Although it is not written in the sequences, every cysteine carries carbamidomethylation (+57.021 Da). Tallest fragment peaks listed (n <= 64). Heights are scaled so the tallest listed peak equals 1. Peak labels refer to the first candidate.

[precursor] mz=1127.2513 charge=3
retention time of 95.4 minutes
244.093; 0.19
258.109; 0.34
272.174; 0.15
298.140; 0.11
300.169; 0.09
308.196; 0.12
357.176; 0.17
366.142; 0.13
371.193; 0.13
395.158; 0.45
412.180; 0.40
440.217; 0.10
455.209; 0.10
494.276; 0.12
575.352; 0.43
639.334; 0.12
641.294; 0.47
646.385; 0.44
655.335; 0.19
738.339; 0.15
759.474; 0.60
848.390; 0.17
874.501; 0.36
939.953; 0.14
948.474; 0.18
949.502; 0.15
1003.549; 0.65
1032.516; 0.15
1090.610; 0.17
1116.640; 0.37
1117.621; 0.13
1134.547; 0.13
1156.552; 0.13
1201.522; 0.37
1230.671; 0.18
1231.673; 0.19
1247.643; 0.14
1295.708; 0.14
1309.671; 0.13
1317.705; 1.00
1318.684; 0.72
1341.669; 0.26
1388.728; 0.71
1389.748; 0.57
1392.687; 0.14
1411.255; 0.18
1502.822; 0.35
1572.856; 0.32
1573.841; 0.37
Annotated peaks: 575.35 y5 | 646.39 y6 | 759.47 y7 | 874.50 y8 | 1003.55 y9 | 1116.64 y10 | 1230.67 y11 | 1317.71 y12 | 1388.73 y13 | 1572.86 y15 | 244.09 b3 | 1201.52 b12 | 939.95 b18^2 | 1295.71 y24-NH3^2 | 272.17 LW-CO internal | 300.17 LW internal | 308.20 PPL internal | 357.18 NLE internal | 494.28 PPLW internal | 641.29 PDEKGN internal | 1231.67 y11 iso1
Best candidate: GADMSVPDEKGNPPLWLALASNLEDIASTLVR (good)
Modified residues: none; Molecular formula: C148H239N39O49S; Calculated monoisotopic mass: 3378.7130 Da; Explained intensity: 53%; Bond coverage: 13 of 31; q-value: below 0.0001; Protein: Rabankyrin-5 (Ankfy1, Q810B6); Protein positions: 678-709; Measured neutral mass: 3378.732 Da; Residues the ladder does not order: G1-D3, M4-N12, P13-L17, S28-R32

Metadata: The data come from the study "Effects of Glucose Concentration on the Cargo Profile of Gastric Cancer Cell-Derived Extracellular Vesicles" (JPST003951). The analysed material came from Mus musculus. Conditions of this sample: strain: GAN-KP gastric cancer cells; material: extracellular vesicles from conditioned medium. Peptides were produced with trypsin as the protease. Acquired on Q Exactive.